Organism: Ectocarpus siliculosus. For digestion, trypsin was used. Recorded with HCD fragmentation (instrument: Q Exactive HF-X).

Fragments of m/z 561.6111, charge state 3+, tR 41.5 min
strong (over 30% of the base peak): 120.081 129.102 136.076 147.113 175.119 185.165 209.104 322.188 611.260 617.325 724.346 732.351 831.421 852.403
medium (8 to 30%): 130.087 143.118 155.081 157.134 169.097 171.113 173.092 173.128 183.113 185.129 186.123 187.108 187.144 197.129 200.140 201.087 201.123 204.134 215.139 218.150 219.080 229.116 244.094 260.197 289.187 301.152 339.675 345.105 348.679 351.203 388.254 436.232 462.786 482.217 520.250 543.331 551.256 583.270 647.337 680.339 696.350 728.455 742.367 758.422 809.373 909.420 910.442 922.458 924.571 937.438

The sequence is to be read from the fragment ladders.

Given a precursor m/z of 561.6111 and a charge of 3+, the neutral mass equals 1681.811 Da.

Starting from water plus a proton (19.018), the y series reads from the C-terminus:
y1 147.113: +128.095 = K
y2 218.150: +71.037 = A
y3 289.187: +71.037 = A
y4 388.254: +99.067 = V
y 617.325: +229.071 = a gap consistent with D + N
y 732.351: +115.026 = a mass that would fit D
y 831.421: +99.070 = V
Gap from the last y ion to MH+: 851.40 = an open gap

b series, read from the N-terminus, starting from a proton (1.007):
b2 209.104: +208.097 = a gap consistent with A + H
b3 322.188: +113.084 = L/I
b4 482.217: +160.029 = C(+57.02)
b5 611.260: +129.043 = E
b6 724.346: +113.086 = L/I
b7 852.403: +128.057 = Q

Combined: [208.097 Da]LC(+57.02)ELQV[115.026 Da][229.071 Da]VAAK. These steps give only the mass of each gap. Each L may be isoleucine.

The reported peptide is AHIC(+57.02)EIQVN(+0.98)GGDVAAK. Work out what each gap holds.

208.097 Da is AH, whose residues add up to 208.096.
115.026 Da is N(+0.98), whose residues add up to 115.027.
229.071 Da is GGD, whose residues add up to 229.070.
Its calculated mass is 1681.809 Da, and the precursor gives 1681.811.

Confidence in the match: secure, 99%
Fragment assignments: 129.102 y1-H2O | 130.087 y1-NH3 | 147.113 y1 | 200.140 y2-H2O | 201.123 y2-NH3 | 209.104 b2 | 218.150 y2 | 289.187 y3 | 322.188 b3 | 345.105 int. N(+0.98)GGD | 388.254 y4 | 482.217 b4 | 583.270 a5 | 611.260 b5 | 617.325 y7 | 696.350 a6 | 724.346 b6 | 732.351 y8 | 831.421 y9 | 852.403 b7